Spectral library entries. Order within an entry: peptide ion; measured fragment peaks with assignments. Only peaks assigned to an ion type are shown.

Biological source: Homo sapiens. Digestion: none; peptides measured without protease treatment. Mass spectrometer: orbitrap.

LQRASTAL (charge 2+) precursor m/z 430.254
#1 (700.409,100) a7
#2 (132.102,76) y1
#3 (629.372,63) a6
#4 (639.358,63) b6-18
#5 (657.366,59) b6
#6 (728.406,49) b7
#7 (746.417,30) y7
#8 (556.321,28) b5
#9 (203.139,25) y2
#10 (398.250,14) b3
#11 (528.324,12) a5
#12 (618.356,12) y6
#13 (112.087,12) R-17 immonium
#14 (538.310,9) b5-18
#15 (242.150,8) b2
Chance of being right: 99%

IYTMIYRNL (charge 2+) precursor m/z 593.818
#1 (136.076,100) Y immonium
#2 (910.483,29) y7
#3 (249.160,19) a2
#4 (132.102,14) y1
#5 (246.145,11) y2
#6 (565.310,11) y4
#7 (678.394,10) y5
#8 (229.119,10) y2-17
#9 (809.435,9) y6
#10 (277.155,8) b2
Chance of being right: 99%

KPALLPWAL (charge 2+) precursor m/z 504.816
#1 (523.361,100) b5
#2 (132.102,73) y1
#3 (806.493,53) b7
#4 (159.092,37) W immonium
#5 (203.139,33) y2
#6 (282.182,31) int. PAL
#7 (620.414,27) b6
#8 (410.276,25) b4
#9 (395.266,20) int. PALL
#10 (778.498,18) a7
#11 (877.531,18) b8
#12 (495.365,16) a5
#13 (355.177,12) int. PWA
#14 (297.193,10) b3
#15 (226.155,9) b2
#16 (279.182,7) b3-18
#17 (185.129,7) y2-18
Chance of being right: 99%

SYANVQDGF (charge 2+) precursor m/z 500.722
#1 (120.081,100) F immonium
#2 (223.108,73) y2
#3 (136.076,39) Y immonium
#4 (166.086,32) y1
#5 (251.103,20) b2
#6 (436.182,6) b4
#7 (322.140,6) b3
#8 (448.183,4) y4-18
#9 (285.156,4) int. ANV
#10 (535.252,3) b5
#11 (349.150,3) int. YAN
Chance of being right: 99%

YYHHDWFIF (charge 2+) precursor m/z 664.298
#1 (120.081,100) F immonium
#2 (136.076,66) Y immonium
#3 (110.071,46) H immonium
#4 (874.365,34) a6
#5 (716.279,30) b5
#6 (159.092,23) W immonium
#7 (902.358,23) b6
#8 (166.086,17) y1
#9 (464.193,17) b3
#10 (275.126,11) int. HH
#11 (1049.426,8) b7
#12 (390.152,7) int. HHD
#13 (1021.433,7) a7
#14 (253.094,7) int. HD
#15 (601.253,5) b4
#16 (439.173,5) int. HDW
#17 (573.258,5) a4
#18 (279.171,5) y2
#19 (446.183,5) b3-18
#20 (576.230,4) int. HHDW
#21 (302.114,3) int. DW
#22 (247.130,3) int. HH-28
#23 (553.216,3) int. YHHD
#24 (586.242,3) int. HDWF
Chance of being right: 99%